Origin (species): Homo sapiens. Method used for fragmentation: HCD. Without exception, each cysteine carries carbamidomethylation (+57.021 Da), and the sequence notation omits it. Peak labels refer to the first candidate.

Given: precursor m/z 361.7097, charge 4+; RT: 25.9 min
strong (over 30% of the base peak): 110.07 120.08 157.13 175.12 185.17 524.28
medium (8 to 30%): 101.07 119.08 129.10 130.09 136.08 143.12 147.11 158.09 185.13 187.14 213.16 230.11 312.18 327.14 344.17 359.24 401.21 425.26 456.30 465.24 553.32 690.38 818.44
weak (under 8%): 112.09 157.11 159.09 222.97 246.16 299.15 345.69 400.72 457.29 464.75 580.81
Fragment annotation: 175.12 is y1; 312.18 is y2; 425.26 is y3; 553.32 is y4; 690.38 is y5; 345.69 is y5++; 818.44 is y6; 524.28 is y8++; 580.81 is y9++; 185.13 is b2; 157.11 is y1-H2O; 158.09 is y1-NH3; 401.21 is y6-NH3++; 465.24 is y7-NH3++; 157.13 is a2; 185.17 is int IV-CO; 213.16 is int IV; 230.11 is int TQ; 101.07 is imm. Q; 110.07 is imm. H; 112.09 is imm. R-NH3
Candidate: AIVITQQHQIHR (prob. 0.99)
PTMs: none
Formula: C63H106N22O17
Monoisotopic mass: 1442.8106 Da
Error: -0.6 ppm
Share of listed intensity explained: 68%
Bond coverage: 9 of 11
Source protein: Nuclear receptor coactivator 5 (NCOA5, Q9HCD5)
Residues: 253-264
Organism: Homo sapiens
Measured neutral mass: 1442.810 Da
Residues whose order the peaks leave open: A1-I2, T5-Q6